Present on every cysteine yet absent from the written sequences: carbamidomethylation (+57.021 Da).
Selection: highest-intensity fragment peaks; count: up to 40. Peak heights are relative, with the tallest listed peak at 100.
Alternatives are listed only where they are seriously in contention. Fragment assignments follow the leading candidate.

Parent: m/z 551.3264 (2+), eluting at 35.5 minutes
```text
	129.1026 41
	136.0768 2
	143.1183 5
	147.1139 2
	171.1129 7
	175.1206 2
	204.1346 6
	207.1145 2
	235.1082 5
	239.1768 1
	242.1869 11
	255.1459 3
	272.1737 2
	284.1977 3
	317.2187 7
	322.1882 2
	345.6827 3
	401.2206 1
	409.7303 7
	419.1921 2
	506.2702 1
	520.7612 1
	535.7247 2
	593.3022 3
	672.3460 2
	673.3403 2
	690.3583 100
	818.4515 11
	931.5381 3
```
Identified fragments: y(1) +R = 175.1206; y(2) +P = 272.1737; y(4) +FS = 506.2702; y(5) +S = 593.3022; y(6) +P = 690.3583; y(6)^2 = 345.6827; y(7) +K = 818.4515; y(7)^2 = 409.7303; y(8) +L = 931.5381; b(2) +GL = 171.1129; b(3) +L = 284.1977; y(2)-NH3 = 255.1459; y(6)-H2O = 672.3460; y(7)-NH3^2 = 401.2206; a(2) = 143.1183; int. SF-CO = 207.1145; int. SF = 235.1082; int. LK = 242.1869; int. PSFS = 419.1921
Interpretation: GLLKPSFSPR
Assignment confidence: 99%
Alternatives: none close
Mods: none
Chemical formula: C51H84N14O13
Theoretical neutral mass: 1100.6342 Da
Source protein: Serpin A12 (SERPINA12, Q8IW75)
Residues: 19-28
Organism: Homo sapiens
Neutral mass: 1100.638 Da
Order taken from the database: G1-L2, F7-S8

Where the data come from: This one is from Homo sapiens. Proteolysis was carried out with trypsin. Fragmentation technique: HCD.